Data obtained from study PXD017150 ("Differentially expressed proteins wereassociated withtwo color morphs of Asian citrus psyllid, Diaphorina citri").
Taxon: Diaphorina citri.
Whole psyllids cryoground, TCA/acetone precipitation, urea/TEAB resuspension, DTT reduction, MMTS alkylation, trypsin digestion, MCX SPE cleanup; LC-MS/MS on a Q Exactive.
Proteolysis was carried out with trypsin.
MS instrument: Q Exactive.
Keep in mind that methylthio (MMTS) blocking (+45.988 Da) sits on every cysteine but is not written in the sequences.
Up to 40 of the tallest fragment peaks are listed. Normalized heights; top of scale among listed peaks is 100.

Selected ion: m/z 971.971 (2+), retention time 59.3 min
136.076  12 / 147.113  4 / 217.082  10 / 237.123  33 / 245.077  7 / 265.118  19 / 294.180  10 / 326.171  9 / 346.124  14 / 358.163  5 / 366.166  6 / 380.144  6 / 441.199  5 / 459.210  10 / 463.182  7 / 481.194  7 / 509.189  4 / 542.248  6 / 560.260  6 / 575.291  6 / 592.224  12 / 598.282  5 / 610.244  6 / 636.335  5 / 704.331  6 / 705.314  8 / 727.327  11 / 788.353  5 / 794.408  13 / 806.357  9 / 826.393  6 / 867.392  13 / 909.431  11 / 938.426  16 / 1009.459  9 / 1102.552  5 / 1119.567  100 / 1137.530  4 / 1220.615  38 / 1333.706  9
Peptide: TYTDELTPLDSANEVFK, very high, 99%
Mods: none; Calculated monoisotopic mass: 1941.9208 Da; Intensity explained: 78%; Backbone bonds with an ion: 11 of 16; Protein: NADH dehydrogenase [ubiquinone] iron-sulfur protein 3, mitochondrial (LOC103513123, A0A1S3D7M0); Position in protein: 142-158; Organism: Diaphorina citri; Stretches of unproven order: T1-Y2, P8-L9, S11-A12, N13-V15
Matched peaks:
mz,ion
1119.567,y10
1220.615,y11
237.123,a2
265.118,b2
346.124,internal-TDE
794.408,y7
136.076,imm. Y
592.224,b5-H2O
909.431,y8
294.180,y2
217.082,internal-TD
459.210,internal-TDEL
1333.706,y12
326.171,internal-PLD
806.357,b7-H2O
705.314,b6-H2O
245.077,internal-DE
463.182,b4-H2O
481.194,b4
380.144,internal-YTD
366.166,b3
636.335,y5
358.163,internal-DEL
598.282,internal-PLDSAN
147.113,y1
509.189,internal-YTDE